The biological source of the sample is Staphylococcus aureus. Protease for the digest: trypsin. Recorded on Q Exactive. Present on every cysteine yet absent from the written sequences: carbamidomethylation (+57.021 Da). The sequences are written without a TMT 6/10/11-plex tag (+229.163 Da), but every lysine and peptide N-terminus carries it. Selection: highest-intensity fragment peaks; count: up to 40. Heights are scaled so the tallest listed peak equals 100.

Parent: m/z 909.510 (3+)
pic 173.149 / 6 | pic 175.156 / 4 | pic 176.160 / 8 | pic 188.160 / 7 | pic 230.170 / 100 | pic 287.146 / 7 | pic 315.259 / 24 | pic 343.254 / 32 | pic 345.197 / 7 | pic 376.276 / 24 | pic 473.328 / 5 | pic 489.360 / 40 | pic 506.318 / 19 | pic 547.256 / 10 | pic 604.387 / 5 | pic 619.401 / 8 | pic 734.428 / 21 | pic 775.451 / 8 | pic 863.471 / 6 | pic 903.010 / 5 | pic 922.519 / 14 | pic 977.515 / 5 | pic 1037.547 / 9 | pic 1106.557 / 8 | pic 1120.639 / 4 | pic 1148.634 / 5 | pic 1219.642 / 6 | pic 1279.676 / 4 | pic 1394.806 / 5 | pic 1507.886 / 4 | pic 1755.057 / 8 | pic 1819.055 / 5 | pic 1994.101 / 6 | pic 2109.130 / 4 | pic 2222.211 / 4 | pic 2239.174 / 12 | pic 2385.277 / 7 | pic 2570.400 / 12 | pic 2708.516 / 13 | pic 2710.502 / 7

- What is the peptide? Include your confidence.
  {"IYLDENELLKDFGNDIK": "confident"}

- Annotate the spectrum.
  230.170 [tag ion], 315.259 [a(1)], 343.254 [b(1)], 376.276 [y(1)], 489.360 [y(2)], 506.318 [b(2)], 604.387 [y(3)], 619.401 [b(3)], 734.428 [b(4)], 775.451 [y(5)], 863.471 [b(5)], 903.010 [b(11)++], 922.519 [y(6)], 977.515 [b(6)], 1037.547 [y(7)], 1106.557 [b(7)], 1219.642 [b(8)], 1394.806 [y(8)], 1507.886 [y(9)]

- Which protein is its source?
  tRNA pseudouridine synthase A (truA, P65848), residues 241 to 257.

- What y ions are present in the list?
  y1, y2, y3, y5, y6, y7, y8 and y9.

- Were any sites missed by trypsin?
  1 in total, after K10.

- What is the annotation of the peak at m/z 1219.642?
  The annotation at m/z 1219.642 is b(8), which stands for the first 8 residues (IYLDENEL), charge 1+.